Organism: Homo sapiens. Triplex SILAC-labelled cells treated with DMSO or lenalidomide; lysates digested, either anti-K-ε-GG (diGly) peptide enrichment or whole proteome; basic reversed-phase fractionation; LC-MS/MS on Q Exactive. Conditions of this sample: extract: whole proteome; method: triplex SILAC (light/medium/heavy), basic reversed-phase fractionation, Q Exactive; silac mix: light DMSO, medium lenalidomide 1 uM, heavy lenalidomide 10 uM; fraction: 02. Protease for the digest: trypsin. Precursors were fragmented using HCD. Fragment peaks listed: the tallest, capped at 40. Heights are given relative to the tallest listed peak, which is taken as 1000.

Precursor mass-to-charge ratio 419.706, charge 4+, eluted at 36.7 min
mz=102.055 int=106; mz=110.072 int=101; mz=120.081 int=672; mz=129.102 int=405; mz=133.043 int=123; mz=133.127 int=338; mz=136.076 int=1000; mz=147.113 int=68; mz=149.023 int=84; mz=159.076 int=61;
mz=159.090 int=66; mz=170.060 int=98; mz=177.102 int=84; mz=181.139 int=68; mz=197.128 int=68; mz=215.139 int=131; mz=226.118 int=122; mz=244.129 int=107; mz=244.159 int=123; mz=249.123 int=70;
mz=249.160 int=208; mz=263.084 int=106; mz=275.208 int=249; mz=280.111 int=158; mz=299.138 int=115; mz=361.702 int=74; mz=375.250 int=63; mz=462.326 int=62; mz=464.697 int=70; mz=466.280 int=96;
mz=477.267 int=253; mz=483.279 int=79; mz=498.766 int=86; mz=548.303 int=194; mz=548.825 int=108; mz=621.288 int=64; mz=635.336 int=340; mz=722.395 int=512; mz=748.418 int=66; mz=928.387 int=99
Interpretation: C[+57.0215]FDKTFEISASDKK
Est. probability: 90%
Other contenders: none
Backbone bonds with an ion: 6 of 13; Protein match: Switch-associated protein 70 (SWAP70, Q9UH65); Protein positions: 279-292; Species: Homo sapiens; Precursor neutral mass: 1674.795 Da
Peak annotations: y1 (147.113), y2 (275.208), y4 (477.267), y5 (548.303), y6 (635.336), y7 (748.418), b7 (928.387), b7^2 (464.697), y1-H2O (129.102), a1 (133.043), a2 (280.111), imm E (102.055), imm F (120.081)